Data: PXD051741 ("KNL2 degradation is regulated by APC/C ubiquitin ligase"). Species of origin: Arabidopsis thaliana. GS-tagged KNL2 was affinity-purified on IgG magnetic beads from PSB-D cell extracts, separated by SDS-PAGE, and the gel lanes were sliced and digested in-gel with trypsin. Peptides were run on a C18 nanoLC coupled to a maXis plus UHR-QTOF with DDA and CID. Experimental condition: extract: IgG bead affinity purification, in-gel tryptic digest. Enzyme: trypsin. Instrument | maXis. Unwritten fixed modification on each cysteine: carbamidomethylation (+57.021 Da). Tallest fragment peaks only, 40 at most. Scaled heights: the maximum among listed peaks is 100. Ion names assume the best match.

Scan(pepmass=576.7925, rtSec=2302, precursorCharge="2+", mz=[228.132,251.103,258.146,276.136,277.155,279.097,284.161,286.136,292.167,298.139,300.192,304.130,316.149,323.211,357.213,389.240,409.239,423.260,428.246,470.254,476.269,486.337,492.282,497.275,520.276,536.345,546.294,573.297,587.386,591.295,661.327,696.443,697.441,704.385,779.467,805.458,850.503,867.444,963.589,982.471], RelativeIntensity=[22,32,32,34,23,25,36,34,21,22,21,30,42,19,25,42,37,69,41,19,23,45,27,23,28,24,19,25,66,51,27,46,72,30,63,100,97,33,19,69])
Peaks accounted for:
389.24	y3
476.27	y4
591.30	y5
704.39	y6
867.44	y7
982.47	y8
286.14	b3
573.30	y5-H2O
258.15	a3
298.14	internal LN(deam)S-H2O
316.15	internal LN(deam)S
Best candidate: AVDYLN(deam)SLEK
Certainty: confident, 99%
Alternative assignments: none
Backbone bonds with an ion: 6 of 9